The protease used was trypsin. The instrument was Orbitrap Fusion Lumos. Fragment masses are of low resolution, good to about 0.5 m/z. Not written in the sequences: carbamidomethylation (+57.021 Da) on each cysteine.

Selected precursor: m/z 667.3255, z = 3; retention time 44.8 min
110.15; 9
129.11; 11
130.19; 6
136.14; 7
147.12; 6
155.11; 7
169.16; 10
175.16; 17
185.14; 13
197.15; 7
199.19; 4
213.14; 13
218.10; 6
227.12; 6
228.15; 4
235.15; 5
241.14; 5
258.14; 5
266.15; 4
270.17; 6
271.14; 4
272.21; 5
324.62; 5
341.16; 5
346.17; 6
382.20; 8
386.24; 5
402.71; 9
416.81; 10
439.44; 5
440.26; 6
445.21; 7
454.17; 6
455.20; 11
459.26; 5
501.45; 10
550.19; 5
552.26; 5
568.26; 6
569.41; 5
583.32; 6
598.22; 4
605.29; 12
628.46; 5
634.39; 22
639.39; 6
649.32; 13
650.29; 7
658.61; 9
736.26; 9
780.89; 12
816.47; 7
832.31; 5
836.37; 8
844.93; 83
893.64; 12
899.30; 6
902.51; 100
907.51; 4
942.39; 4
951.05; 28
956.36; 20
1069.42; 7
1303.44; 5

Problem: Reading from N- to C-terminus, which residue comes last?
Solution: R, arginine.

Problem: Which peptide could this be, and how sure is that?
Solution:
1) VPDGATRPHLGYMCVGNR | 0.99

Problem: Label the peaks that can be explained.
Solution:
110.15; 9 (immonium H)
129.11; 11 (none)
130.19; 6 (none)
136.14; 7 (immonium Y)
147.12; 6 (none)
155.11; 7 (none)
169.16; 10 (a2)
175.16; 17 (y1)
185.14; 13 (b4++)
197.15; 7 (b2)
199.19; 4 (none)
213.14; 13 (none)
218.10; 6 (none)
227.12; 6 (none)
228.15; 4 (none)
235.15; 5 (none)
241.14; 5 (none)
258.14; 5 (none)
266.15; 4 (none)
270.17; 6 (none)
271.14; 4 (none)
272.21; 5 (y2-NH3)
324.62; 5 (none)
341.16; 5 (none)
346.17; 6 (y3)
382.20; 8 (none)
386.24; 5 (none)
402.71; 9 (none)
416.81; 10 (none)
439.44; 5 (none)
440.26; 6 (b5)
445.21; 7 (y4)
454.17; 6 (none)
455.20; 11 (none)
459.26; 5 (none)
501.45; 10 (none)
550.19; 5 (none)
552.26; 5 (none)
568.26; 6 (none)
569.41; 5 (none)
583.32; 6 (none)
598.22; 4 (none)
605.29; 12 (y5)
628.46; 5 (none)
634.39; 22 (y17+++)
639.39; 6 (none)
649.32; 13 (none)
650.29; 7 (none)
658.61; 9 (none)
736.26; 9 (y6)
780.89; 12 (y13++)
816.47; 7 (y14++)
832.31; 5 (none)
836.37; 8 (y15-NH3++ or y15-H2O++)
844.93; 83 (y15++)
893.64; 12 (y16-H2O++)
899.30; 6 (y7)
902.51; 100 (y16++)
907.51; 4 (none)
942.39; 4 (none)
951.05; 28 (y17++)
956.36; 20 (y8)
1069.42; 7 (y9)
1303.44; 5 (y11)

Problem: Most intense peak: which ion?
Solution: Ion: y16++. m/z: 902.51. Corresponds to the last 16 residues (DGATRPHLGYMCVGNR), charge 2+.

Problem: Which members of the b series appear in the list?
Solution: b2, b4 and b5.

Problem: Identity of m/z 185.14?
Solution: What appears at m/z 185.14 is b4++, namely the first 4 residues (VPDG), charge 2+.

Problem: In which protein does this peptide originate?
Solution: Putative virion structural protein 10 (SPN3US_0084, G5DEH7), residues 50 to 67.